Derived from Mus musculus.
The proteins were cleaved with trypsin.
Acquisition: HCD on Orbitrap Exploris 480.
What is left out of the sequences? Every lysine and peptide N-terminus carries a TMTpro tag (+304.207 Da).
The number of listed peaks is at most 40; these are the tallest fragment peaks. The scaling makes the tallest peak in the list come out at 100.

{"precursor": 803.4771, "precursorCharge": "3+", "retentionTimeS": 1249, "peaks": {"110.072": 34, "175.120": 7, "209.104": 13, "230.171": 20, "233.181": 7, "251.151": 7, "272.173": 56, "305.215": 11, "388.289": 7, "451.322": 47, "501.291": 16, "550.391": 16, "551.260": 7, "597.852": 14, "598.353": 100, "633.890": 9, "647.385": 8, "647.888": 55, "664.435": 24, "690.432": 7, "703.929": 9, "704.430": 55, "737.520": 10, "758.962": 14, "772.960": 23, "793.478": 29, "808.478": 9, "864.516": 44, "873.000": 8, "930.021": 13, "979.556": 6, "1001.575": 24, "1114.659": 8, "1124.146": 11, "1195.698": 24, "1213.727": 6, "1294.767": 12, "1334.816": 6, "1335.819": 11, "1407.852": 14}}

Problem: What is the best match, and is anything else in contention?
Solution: KTQNDVLHAENVK [0.99]

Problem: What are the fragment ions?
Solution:
y1	451.322
y2	550.391
y3	664.435
y4	793.478
y5	864.516
y6	1001.575
y6++	501.291
y7	1114.659
y8	1213.727
b1	737.520
b5	1195.698
b5++	598.353
b6	1294.767
b6++	647.888
b7	1407.852
b7++	704.430
b8++	772.960
b9++	808.478
b10++	873.000
b11++	930.021
b12++	979.556
internal-HA	209.104
internal-LH	251.151
imm H	110.072
tag ion	305.215

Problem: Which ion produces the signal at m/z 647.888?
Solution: m/z 647.888: b6++, the first 6 residues (KTQNDV), charge 2+.

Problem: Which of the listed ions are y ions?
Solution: y1, y2, y3, y4, y5, y6, y7 and y8.

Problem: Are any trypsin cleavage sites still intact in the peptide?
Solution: The number of missed sites is 1: after K1.